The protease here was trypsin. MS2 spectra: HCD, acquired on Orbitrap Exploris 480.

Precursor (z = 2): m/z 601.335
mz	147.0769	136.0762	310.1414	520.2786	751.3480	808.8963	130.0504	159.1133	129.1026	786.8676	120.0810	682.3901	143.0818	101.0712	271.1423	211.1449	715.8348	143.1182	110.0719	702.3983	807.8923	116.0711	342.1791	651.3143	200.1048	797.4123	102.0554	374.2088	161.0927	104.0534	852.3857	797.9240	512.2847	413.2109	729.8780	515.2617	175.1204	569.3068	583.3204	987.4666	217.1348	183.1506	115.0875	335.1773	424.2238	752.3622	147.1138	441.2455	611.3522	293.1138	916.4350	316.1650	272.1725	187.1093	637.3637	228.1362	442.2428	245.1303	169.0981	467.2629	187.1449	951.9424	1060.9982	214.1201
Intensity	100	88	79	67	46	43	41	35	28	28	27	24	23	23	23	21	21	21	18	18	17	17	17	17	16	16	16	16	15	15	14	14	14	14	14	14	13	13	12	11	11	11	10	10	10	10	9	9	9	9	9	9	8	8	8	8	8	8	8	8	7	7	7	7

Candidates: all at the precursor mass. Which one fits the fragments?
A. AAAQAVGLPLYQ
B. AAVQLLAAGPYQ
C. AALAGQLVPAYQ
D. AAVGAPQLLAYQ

Best fit: A

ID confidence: 99%
What each peak is:
| m/z | ion |
|---|---|
| 147.0769 | y1 |
| 310.1414 | y2 |
| 520.2786 | y4 |
| 143.0818 | b2 |
| 214.1201 | b3 |
| 342.1791 | b4 |
| 512.2847 | b6 |
| 569.3068 | b7 |
| 682.3901 | b8 |
| 130.0504 | y1-NH3 |
| 293.1138 | y2-NH3 |
| 115.0875 | a2 |
| 228.1362 | int AVG |
| 271.1423 | int AAQ |
| 374.2088 | int PLY |
| 101.0712 | immonium Q |
| 136.0762 | immonium Y |